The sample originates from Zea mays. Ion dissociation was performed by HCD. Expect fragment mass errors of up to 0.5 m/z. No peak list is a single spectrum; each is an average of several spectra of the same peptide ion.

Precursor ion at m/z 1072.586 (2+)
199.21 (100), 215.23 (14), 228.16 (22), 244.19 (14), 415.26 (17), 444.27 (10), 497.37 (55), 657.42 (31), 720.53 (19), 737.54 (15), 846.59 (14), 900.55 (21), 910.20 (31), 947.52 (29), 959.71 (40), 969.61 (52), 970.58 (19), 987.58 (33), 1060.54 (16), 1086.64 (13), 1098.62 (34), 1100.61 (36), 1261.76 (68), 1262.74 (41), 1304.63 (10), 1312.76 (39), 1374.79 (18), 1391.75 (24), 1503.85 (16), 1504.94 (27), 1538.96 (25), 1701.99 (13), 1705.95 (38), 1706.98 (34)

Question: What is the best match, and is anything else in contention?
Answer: LLVLSDEIYEHIIYQPAK (confident, 99%)

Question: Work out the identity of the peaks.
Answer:
199.21 a2
1261.76 y10
969.61 y8
1262.74 y10 M+1
959.71 y16++
1312.76 b11
1705.95 y14
1706.98 y14 M+1
1098.62 y9
910.20 y15++
1538.96 b13
970.58 y8 M+1
1374.79 y11
1503.85 y12
1701.99 b14

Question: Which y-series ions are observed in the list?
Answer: y8, y9, y10, y11, y12, y14, y15 and y16.

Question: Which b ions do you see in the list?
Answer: b11, b13 and b14.